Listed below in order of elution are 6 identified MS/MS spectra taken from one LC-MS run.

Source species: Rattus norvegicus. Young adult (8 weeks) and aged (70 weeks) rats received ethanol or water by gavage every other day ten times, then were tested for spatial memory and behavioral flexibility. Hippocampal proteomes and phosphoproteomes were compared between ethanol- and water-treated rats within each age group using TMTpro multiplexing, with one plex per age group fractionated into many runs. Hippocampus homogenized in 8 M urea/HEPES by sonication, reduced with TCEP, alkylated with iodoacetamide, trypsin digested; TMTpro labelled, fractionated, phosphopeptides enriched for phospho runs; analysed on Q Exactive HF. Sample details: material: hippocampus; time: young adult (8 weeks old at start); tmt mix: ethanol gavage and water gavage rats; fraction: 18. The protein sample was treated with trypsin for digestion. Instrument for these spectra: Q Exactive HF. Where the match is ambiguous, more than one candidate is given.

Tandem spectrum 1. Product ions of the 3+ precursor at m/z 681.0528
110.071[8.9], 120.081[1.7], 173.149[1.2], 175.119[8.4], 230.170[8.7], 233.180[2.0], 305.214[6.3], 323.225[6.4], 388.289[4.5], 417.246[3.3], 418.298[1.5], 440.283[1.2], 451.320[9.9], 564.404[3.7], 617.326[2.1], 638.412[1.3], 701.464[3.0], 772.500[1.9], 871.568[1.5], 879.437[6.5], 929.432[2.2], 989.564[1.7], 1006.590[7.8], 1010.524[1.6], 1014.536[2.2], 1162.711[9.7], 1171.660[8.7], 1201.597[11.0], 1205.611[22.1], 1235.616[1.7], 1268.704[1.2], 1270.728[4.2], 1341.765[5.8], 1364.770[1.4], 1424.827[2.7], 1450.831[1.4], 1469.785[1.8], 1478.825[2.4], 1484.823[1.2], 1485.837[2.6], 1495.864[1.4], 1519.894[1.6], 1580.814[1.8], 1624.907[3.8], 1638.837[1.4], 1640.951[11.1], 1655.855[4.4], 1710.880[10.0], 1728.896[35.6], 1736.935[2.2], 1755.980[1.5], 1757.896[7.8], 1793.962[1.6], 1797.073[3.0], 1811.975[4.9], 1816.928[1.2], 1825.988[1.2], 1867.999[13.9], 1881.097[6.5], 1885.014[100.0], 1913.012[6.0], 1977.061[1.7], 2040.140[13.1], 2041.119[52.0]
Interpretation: [+42.0106]-SDK[+304.2071]SDLK[+304.2071]AELER (very likely, 90%)
Modifications: acetylation on the N-terminus, a TMTpro tag on K3 and a TMTpro tag on K7; Bonds covered: 7 of 11; Order not shown by the fragments: S1-D2, S4-D5, L6-K7, L10-E11
Peak assignments: y7 1162.711, y1 175.119, b5 879.437, cleaved tag 305.214, b9 1624.907, y3 417.246, y10 1797.073, b7 1424.827, b8-17 1478.825, y5 617.326, y9 1364.770, b8 1495.864

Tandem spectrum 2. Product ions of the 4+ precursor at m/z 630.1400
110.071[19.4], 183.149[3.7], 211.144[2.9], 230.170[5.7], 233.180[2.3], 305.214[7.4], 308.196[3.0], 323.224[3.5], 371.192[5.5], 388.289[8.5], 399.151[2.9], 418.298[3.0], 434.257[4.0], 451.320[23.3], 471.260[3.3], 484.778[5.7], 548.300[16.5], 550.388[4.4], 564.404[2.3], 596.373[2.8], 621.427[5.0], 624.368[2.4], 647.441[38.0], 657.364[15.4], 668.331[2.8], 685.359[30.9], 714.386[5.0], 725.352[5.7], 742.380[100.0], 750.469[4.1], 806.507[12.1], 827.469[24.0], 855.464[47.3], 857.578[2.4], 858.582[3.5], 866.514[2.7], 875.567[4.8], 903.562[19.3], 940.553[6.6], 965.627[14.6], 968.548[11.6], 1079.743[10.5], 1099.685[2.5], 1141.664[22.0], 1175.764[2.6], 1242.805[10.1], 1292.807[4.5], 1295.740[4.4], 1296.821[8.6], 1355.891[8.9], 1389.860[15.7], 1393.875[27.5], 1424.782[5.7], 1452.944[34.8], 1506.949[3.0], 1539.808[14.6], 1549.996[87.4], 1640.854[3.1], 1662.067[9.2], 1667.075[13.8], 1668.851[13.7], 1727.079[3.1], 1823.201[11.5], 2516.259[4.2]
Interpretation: [+304.2071]-ENHGLLPPLYK[+304.2071]PVK[+304.2071] (near certain, 99%)
Modifications: a TMTpro tag on the N-terminus, a TMTpro tag on K11 and a TMTpro tag on K14; Bonds covered: 13 of 13; Order not shown by the fragments: none
Peak assignments: b4 742.380, y8 1549.996, b5 855.464, y3 647.441, y7 1452.944, b3 685.359, a5 827.469, y1 451.320, Imm-H 110.071, internal PPLYK[+304.2071] 903.562, b2 548.300, a3 657.364, internal PLYK[+304.2071] 806.507, b6 968.548, y4 1079.743, y5 1242.805, y6 1355.891, cleaved tag 305.214, a6 940.553, b6^2 484.778, b4-17 725.352, a4 714.386, y2 550.388, b1 434.257, internal LP-28 183.149, internal PPLY 471.260, internal LPP 308.196, internal LP 211.144, b3-17 668.331, internal YK[+304.2071] 596.373, b11^3 624.368

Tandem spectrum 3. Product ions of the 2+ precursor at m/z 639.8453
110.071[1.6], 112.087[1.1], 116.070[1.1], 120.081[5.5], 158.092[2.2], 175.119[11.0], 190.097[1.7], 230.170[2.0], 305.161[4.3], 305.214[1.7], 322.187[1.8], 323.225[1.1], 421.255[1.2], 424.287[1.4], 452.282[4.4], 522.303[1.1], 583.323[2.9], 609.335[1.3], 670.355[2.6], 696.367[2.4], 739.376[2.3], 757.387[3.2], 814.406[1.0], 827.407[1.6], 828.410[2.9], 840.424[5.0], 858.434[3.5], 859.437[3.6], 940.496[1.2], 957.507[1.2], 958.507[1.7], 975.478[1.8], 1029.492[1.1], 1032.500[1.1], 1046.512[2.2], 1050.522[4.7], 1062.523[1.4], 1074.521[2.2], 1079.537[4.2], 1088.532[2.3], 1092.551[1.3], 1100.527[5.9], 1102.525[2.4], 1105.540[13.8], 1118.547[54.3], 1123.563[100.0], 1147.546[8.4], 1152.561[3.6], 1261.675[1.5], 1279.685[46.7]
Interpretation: [+304.2071]-FMSSTVFR (near certain, 99%)
Modifications: a TMTpro tag on the N-terminus; Bonds covered: 7 of 7; Order not shown by the fragments: none
Peak assignments: y1 175.119, Imm-F 120.081, b5-18 840.424, b1 452.282, y2-17 305.161, b5 13C 859.437, b5 858.434, b4 757.387, b2 583.323, b3 670.355, y6 696.367, b4-18 739.376, y1-17 158.092, y2 322.187, cleaved tag 305.214, y7 827.407, a1 424.287, y5 609.335, b6 957.507, y3 421.255, y4 522.303, Imm-R-17 112.087

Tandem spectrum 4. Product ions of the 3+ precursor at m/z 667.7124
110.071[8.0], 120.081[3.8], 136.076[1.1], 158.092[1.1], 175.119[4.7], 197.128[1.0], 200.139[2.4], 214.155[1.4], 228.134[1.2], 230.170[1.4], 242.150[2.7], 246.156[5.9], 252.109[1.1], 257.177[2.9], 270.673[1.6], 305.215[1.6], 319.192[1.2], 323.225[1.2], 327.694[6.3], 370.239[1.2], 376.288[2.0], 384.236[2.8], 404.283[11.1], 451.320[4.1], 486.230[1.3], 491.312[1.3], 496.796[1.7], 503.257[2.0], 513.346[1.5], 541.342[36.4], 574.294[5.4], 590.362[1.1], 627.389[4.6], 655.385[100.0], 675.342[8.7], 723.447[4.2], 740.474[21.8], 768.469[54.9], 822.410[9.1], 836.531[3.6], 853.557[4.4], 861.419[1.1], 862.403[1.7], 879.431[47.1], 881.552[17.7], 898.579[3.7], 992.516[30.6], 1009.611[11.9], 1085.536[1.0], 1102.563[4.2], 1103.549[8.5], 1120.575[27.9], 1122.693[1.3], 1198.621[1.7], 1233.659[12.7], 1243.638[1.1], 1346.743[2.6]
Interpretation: [+304.2071]-VHNLLQLGFTAQEAR (near certain, 99%)
Modifications: a TMTpro tag on the N-terminus; Bonds covered: 13 of 14; Order not shown by the fragments: Q12-E13
Peak assignments: b3 655.385, b4 768.469, y8 879.431, b2 541.342, y9 992.516, y10 1120.575, a4 740.474, b5 881.552, y11 1233.659, b6 1009.611, b1 404.283, y7 822.410, y6 675.342, y10-17 1103.549, Imm-H 110.071, y2 246.156, y5 574.294, y1 175.119, a3 627.389, a5 853.557, y10-18 1102.563, Imm-F 120.081, internal LQ 242.150, y12 1346.743, internal NL-28 200.139, a1 376.288, y4 503.257, y8-17 862.403, b6-17^2 496.796, cleaved tag 305.215, a2 513.346, internal LQ-28 214.155, b7 1122.693, y4-17 486.230, internal NL 228.134, b3-18^2 319.192, y8-18 861.419, internal HN 252.109, y1-17 158.092, b8^2 590.362

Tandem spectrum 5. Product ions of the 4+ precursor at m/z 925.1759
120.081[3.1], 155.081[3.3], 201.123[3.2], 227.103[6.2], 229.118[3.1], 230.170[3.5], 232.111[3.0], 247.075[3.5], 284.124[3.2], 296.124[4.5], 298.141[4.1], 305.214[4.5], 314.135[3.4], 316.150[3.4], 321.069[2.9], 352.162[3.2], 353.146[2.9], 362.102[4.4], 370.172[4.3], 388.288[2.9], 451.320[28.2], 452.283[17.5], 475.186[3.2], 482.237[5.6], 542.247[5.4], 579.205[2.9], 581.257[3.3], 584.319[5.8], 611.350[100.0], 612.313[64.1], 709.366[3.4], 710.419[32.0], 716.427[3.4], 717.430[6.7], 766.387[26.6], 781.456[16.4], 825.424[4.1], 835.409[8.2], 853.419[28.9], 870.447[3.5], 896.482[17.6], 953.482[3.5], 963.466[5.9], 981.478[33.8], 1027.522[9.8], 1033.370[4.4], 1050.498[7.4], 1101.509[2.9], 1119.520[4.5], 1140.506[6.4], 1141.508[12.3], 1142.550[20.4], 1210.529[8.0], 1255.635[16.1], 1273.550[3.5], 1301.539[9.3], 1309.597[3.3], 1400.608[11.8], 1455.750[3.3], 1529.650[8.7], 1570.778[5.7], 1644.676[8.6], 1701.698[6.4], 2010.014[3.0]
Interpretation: [+304.2071]-FC[+57.0215]PGSQC[+57.0215]C[+57.0215]VEDGPESIDSIIDMDAVC[+57.0215]K[+304.2071] (near certain, 99%)
Modifications: a TMTpro tag on the N-terminus, carbamidomethylation on C2, carbamidomethylation on C7, carbamidomethylation on C8, carbamidomethylation on C26 and a TMTpro tag on K27; Bonds covered: 22 of 26; Order not shown by the fragments: P13-I16, S18-I19
Peak assignments: y2 611.350, b2 612.313, b6 981.478, y3 710.419, b5 853.419, y1 451.320, b4 766.387, y7 1142.550, y5 896.482, b1 452.283, y4 781.456, y8 1255.635, b7 1141.508, b9 1400.608, y6 1027.522, b8 1301.539, b10 1529.650, b11 1644.676, b5-18 835.409, b12 1701.698, internal PE 227.103, b6-18 963.466, a2 584.319, y11 1570.778, internal PESID 542.247, internal PES-18 296.124, cleaved tag 305.214, internal DMD 362.102, internal PGSQ 370.172, internal SID-18 298.141, a5 825.424, internal DM 247.075, a6 953.482, a8 1273.550, b3 709.366, internal SID 316.150, internal PES 314.135, internal PG 155.081, y10 1455.750, internal SI 201.123, internal IDMD 475.186, internal GPE 284.124, Imm-F 120.081, internal VE 229.118, internal C[+57.0215]C[+57.0215] 321.069

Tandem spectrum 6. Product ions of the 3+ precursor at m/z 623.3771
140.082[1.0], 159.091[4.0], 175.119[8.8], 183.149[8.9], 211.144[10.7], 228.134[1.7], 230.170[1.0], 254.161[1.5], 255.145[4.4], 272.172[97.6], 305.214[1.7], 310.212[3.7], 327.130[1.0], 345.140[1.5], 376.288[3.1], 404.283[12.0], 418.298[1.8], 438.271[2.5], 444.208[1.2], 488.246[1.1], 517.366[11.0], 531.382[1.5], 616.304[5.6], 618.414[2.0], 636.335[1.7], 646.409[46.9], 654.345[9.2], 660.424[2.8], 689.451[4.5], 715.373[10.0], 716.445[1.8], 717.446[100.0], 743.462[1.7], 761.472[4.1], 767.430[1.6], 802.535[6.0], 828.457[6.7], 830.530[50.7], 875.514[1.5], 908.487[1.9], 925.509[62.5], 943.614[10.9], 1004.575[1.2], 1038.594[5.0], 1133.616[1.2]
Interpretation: [+304.2071]-VLEAILPLVQTDPR (near certain, 99%)
Modifications: a TMTpro tag on the N-terminus; Bonds covered: 12 of 13; Order not shown by the fragments: T11-D12
Peak assignments: b4 717.446, y2 272.172, y8 925.509, b5 830.530, b3 646.409, b1 404.283, b2 517.366, b6 943.614, internal LP 211.144, y6 715.373, internal PLVQTD 654.345, internal LP-28 183.149, y1 175.119, y7 828.457, a5 802.535, y5 616.304, y9 1038.594, a4 689.451, y2-17 255.145, internal PLV 310.212, a1 376.288, internal PLVQ 438.271, a3 618.414, y8-17 908.487, cleaved tag 305.214, internal VQ 228.134, y2-18 254.161, internal QTD 345.140, internal VQTD 444.208, y4 488.246, internal QTD-18 327.130